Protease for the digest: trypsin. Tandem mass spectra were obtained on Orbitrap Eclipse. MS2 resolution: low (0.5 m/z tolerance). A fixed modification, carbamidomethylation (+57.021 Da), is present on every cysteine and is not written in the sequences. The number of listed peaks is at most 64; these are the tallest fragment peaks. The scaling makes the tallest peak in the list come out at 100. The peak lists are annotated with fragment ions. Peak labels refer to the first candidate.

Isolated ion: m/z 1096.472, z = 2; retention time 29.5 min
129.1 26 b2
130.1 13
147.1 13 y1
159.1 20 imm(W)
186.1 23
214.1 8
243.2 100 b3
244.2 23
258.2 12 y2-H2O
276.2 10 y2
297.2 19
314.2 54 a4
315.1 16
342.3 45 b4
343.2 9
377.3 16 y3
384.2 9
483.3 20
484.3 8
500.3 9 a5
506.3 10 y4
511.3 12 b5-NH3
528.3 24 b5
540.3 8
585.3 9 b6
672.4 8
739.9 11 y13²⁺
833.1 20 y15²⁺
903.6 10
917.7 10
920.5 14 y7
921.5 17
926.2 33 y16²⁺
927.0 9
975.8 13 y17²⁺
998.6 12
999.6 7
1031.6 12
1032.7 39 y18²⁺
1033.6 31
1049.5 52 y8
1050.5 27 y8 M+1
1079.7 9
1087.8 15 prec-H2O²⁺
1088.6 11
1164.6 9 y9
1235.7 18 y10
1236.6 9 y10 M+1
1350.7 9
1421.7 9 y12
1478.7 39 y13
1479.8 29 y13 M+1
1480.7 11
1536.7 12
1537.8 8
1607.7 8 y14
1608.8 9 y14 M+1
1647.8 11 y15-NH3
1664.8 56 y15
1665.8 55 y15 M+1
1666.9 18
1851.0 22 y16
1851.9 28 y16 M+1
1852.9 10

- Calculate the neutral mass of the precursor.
  M = (m/z − 1.00728) × 2 = 2190.929 Da.

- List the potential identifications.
  GANVWGEGGEADEREEETEK
Conf.: 0.99

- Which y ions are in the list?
  y1, y2, y3, y4, y7, y8, y9, y10, y12, y13, y14, y15, y16, y17 and y18.

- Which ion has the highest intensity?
  The annotation at m/z 243.2 is b3, which stands for the first 3 residues (GAN), charge 1+.